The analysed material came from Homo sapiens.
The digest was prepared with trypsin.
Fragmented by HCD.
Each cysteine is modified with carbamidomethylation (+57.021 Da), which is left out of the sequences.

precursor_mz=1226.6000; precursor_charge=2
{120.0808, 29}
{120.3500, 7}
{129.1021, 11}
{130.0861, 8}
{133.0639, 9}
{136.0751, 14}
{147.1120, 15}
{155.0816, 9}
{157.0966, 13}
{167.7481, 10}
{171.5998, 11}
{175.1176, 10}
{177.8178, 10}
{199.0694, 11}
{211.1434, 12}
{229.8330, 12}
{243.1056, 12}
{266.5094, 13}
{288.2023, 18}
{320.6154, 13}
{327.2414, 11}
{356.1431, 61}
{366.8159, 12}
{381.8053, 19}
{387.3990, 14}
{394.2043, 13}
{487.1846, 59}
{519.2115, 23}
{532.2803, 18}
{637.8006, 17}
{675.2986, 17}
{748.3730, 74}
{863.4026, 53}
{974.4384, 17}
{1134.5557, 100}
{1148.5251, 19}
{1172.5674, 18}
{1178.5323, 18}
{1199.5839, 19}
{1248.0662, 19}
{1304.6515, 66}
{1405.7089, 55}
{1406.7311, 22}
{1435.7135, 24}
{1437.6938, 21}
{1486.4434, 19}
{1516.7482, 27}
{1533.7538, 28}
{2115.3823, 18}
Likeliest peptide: [+43.0058]-IYPEEMIQTGISAIDGMNSIAR
ID confidence: 0.90
Mods: carbamylation on the N-terminus
Molecular formula: C104H170N28O36S2
Monoisotopic mass: 2451.1774 Da
Explained intensity: 54%
Bond coverage: 9 of 21
Protein match: V-type proton ATPase subunit B, brain isoform (ATP6V1B2, P21281)
Protein's organism: Homo sapiens
Measured neutral mass: 2451.185 Da
Stretches of unproven order: Y2-E5, M6-I7, G10-I11, S12-I14, G16-A21
Peak annotations: 1134.5557 = y11+, 748.3730 = y7+, 1304.6515 = y13+, 356.1431 = int PEE, 487.1846 = int PEEM, 1405.7089 = y14+, 863.4026 = y8+, 1533.7538 = y15+, 1516.7482 = y15-NH3+, 1148.5251 = b9+, 675.2986 = b5+, 136.0751 = imm. Y, 157.0966 = b1+, 129.1021 = a1+, 175.1176 = y1+